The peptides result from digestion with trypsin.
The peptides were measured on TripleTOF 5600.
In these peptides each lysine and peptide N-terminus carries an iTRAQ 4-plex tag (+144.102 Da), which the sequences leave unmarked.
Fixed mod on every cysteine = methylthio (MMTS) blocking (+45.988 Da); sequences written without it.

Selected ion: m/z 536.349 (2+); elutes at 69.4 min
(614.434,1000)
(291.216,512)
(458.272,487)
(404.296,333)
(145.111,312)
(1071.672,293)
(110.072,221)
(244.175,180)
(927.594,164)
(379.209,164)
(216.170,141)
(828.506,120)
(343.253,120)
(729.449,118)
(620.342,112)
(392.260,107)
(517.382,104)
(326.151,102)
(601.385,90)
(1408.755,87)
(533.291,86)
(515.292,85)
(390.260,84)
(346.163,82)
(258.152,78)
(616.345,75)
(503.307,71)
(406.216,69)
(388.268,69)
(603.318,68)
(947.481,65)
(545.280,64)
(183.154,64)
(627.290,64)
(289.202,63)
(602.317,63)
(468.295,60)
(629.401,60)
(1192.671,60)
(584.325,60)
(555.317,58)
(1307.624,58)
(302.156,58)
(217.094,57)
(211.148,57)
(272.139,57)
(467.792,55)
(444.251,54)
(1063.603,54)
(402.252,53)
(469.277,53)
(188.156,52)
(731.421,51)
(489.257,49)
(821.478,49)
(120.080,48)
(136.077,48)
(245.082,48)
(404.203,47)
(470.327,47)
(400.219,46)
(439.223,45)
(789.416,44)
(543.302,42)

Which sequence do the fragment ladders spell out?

The 2+ precursor at m/z 536.349 corresponds to a neutral mass of 1070.683 Da.

The y ladder begins at 19.018 (water plus a proton) and is read from the C-terminus:
y1 291.216: +272.198 = K(+144.10)
y2 404.296: +113.080 = L/I
y3 517.382: +113.086 = L/I
y4 614.434: +97.052 = P
y5 729.449: +115.015 = D
Difference between MH+ and the last y ion: 342.24 = tentatively V + V, after taking off the terminal +144.10

b ladder as read from the N-terminus, with a proton (1.007) as the base:
b1 244.175: +243.168 = V with the terminal +144.10
b2 343.253: +99.078 = V
b3 458.272: +115.019 = D
b4 555.317: +97.045 = P
Last b -> MH+ - H2O (whole peptide): 498.36 = unidentified residues

Peptide match VVDPIIK; calc. mass 1070.694 Da. Note that the steps do not separate L from I.

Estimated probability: 0.99
Peak annotations:
- y1, 291.216
- y2, 404.296
- y3, 517.382
- y4, 614.434
- y5, 729.449
- b1, 244.175
- b2, 343.253
- b3, 458.272
- b4, 555.317